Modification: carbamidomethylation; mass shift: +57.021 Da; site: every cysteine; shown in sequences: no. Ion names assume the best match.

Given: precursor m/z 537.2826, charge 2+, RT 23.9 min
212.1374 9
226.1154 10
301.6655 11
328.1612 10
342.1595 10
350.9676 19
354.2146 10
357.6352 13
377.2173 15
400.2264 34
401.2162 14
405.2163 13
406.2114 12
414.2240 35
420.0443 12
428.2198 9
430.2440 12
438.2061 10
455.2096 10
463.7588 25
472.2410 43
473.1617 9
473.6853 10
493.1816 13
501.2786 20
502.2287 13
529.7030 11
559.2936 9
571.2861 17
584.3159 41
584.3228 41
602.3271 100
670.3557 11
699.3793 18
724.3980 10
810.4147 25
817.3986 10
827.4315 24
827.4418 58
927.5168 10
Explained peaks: {"602.33": "b6+", "827.44": "b8+", "472.24": "y4+", "584.32": "b6-H2O+", "414.22": "b8++", "463.76": "b9++", "810.41": "b8-NH3+", "501.28": "b5+", "699.38": "b7+", "571.29": "int PFTPQ", "405.22": "b8-H2O++", "430.24": "int GKPF", "301.67": "b6++", "670.36": "int PFTPQV", "455.21": "y4-NH3+", "354.21": "b4+", "817.40": "y7+"}
Proposed sequence: AGKPFTPQVE
How sure: secure
PTMs: none; Calculated mass: 1072.5553 Da; Precursor error: -4.3 ppm; Cleavages seen: 7 of 9; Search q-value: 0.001; Taxon: Caulobacter vibrioides; Observed mass: 1072.551 Da; Specificity: one end was not made by the enzyme

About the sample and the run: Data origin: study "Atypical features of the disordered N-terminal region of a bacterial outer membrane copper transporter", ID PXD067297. Derived from Caulobacter vibrioides NA1000. The sample: strain: NA1000; medium: PYE. Digestion of the proteins employed trypsin. Instrument | timsTOF Pro.